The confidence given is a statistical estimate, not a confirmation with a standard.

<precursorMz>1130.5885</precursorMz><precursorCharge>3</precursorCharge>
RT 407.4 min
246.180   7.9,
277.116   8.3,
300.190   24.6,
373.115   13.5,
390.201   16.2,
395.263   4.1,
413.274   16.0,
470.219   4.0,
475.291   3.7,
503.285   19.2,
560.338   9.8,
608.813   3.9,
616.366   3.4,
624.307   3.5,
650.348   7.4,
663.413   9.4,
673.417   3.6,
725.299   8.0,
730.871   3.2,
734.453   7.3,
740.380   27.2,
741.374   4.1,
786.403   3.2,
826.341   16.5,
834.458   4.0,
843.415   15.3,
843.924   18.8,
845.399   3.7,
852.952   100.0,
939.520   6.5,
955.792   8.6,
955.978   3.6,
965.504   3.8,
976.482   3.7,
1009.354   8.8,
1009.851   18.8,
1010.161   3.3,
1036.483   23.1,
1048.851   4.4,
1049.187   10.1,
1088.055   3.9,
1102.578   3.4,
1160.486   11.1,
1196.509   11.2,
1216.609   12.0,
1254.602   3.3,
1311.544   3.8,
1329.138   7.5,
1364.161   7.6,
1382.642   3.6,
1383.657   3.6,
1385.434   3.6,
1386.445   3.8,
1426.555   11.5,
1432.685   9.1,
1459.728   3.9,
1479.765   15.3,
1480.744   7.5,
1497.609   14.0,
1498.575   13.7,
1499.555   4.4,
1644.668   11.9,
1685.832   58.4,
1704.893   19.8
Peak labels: 246.180 y2 | 300.190 b3 | 395.263 b4-18 | 413.274 b4 | 470.219 int PTGVD | 560.338 y5 | 608.813 b11^2 | 663.413 b6 | 673.417 y6 | 734.453 b7 | 740.380 y12^2 | 843.415 b16^2 | 852.952 y14^2 | 939.520 y8 | 1102.578 b10 | 1216.609 b11 | 1364.161 y24^2 | 1432.685 y25^2 | 1479.765 y12 | 1685.832 b16 | 1704.893 y14
Sequence: SIVLLHAC[+57.0215]AHNPTGVDPKPEQWHEISQVVK, probability 0.90
Modified residues: carbamidomethylation on C8
Calculated mass: 3388.7350 Da
Precursor error: +2.5 ppm
Bond coverage: 13 of 29
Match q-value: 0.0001
From protein: Aspartate aminotransferase, mitochondrial (TRIADDRAFT_63196, B3RIR4)
Precursor neutral mass: 3388.744 Da

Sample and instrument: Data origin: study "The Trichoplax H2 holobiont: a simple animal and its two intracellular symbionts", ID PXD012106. The specimen is from Trichoplax sp. H2. Sample details: material: whole animals. The enzyme used for digestion was trypsin. Peptides were fragmented with HCD and the spectra were recorded on Q Exactive.